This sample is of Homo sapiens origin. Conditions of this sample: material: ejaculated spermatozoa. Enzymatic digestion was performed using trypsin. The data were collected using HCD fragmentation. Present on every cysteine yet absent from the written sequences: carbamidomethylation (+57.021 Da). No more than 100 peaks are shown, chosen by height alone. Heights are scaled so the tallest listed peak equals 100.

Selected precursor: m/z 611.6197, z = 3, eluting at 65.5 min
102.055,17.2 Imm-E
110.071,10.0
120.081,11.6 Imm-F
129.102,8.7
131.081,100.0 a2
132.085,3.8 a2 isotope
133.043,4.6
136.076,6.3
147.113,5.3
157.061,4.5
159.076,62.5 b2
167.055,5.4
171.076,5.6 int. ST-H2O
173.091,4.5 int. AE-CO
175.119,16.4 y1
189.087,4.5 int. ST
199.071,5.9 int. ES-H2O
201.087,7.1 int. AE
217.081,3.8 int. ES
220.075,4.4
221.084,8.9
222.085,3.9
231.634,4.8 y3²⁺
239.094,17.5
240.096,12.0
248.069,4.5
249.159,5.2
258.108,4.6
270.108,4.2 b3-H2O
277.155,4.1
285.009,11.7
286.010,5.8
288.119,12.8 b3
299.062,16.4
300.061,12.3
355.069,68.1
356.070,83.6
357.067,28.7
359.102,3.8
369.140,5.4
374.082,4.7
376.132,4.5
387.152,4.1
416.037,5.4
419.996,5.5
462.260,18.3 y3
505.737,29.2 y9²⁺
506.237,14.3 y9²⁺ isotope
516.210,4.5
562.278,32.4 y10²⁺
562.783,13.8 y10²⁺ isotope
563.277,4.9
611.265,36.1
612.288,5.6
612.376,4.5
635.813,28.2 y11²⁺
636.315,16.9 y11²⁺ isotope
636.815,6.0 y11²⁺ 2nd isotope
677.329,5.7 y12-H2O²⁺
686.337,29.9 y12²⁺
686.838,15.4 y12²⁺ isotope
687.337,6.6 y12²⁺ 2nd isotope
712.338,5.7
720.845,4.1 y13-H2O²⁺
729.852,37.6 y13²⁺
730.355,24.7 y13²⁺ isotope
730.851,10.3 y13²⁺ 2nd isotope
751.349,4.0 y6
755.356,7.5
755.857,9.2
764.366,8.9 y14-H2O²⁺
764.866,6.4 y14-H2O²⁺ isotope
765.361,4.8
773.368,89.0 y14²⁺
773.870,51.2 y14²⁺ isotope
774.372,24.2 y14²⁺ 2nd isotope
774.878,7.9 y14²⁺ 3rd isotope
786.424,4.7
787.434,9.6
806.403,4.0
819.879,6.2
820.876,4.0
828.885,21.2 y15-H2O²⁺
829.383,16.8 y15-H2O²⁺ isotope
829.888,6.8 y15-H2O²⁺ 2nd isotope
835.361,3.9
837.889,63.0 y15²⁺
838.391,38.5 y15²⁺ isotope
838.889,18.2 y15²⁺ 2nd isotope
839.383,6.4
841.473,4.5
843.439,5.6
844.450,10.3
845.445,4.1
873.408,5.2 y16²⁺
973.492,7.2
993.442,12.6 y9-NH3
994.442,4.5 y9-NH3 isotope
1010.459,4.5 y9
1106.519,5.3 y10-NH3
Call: SAESSTFLGTTSSDMRR
Confidence in the match: 99%
Formula: C73H121N23O30S
Monoisotopic mass: 1831.8370 Da
Cleavages seen: 11 of 16
Source protein: Equatorin (EQTN, Q9NQ60)
Residues: 246-262
Species: Homo sapiens
Residues the ladder does not order: G9-T11, S12-D14, M15-R16